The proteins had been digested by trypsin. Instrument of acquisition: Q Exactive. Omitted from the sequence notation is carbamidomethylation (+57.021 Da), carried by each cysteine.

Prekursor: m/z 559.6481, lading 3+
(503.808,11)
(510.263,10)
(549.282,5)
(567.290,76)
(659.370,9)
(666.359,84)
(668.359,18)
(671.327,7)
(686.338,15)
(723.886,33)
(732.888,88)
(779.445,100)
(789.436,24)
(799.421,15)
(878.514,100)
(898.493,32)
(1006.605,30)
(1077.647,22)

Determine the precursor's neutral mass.
First m/z − 1.00728, then × 3: 1675.922 Da.

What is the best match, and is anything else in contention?
VIEEEAKVIVGTYAR (0.99)

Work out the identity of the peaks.
* 510.263 = y4
* 567.290 = y5
* 666.359 = y6
* 779.445 = y7
* 878.514 = y8
* 1006.605 = y9
* 503.808 = y9++
* 1077.647 = y10
* 732.888 = y13++
* 789.436 = y14++
* 671.327 = b6
* 799.421 = b7
* 898.493 = b8
* 549.282 = y5-H2O
* 659.370 = y12-H2O++
* 723.886 = y13-H2O++

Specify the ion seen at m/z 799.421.
Assignment for m/z 799.421: b7, i.e. the first 7 residues (VIEEEAK), charge 1+.

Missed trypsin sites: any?
Missed after K7; count 1.

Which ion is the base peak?
The annotation at m/z 779.445 is y7, which stands for the last 7 residues (IVGTYAR), charge 1+.